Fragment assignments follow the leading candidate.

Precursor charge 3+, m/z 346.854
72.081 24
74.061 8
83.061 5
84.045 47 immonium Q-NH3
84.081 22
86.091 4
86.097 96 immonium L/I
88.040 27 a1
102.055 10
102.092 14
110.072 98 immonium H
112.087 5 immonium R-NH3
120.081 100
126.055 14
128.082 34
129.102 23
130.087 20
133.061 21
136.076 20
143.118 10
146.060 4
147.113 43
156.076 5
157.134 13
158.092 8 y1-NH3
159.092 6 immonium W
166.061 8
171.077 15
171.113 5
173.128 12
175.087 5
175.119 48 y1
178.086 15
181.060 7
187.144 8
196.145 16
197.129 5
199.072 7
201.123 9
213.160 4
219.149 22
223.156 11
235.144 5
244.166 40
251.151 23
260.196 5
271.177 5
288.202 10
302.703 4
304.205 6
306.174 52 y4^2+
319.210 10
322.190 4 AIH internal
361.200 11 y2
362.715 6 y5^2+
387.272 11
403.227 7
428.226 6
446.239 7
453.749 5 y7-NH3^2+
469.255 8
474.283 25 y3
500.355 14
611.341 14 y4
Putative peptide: DQAIHLWR (prob. 95%)
Matched intensity: 39%
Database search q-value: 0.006
Protein: Putative NipSnap protein K02D10.1 (K02D10.1, P34492)
Position in protein: 362-369
Taxon: Caenorhabditis elegans
Neutral mass: 1037.540 Da
Stretches of unproven order: D1-A3

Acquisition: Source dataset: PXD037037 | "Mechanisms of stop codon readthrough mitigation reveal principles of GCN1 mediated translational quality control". Species listed for the study: Caenorhabditis elegans and Homo sapiens. Proteins were cut into peptides with trypsin. Tandem mass spectra were obtained on Q Exactive HF by means of HCD fragmentation.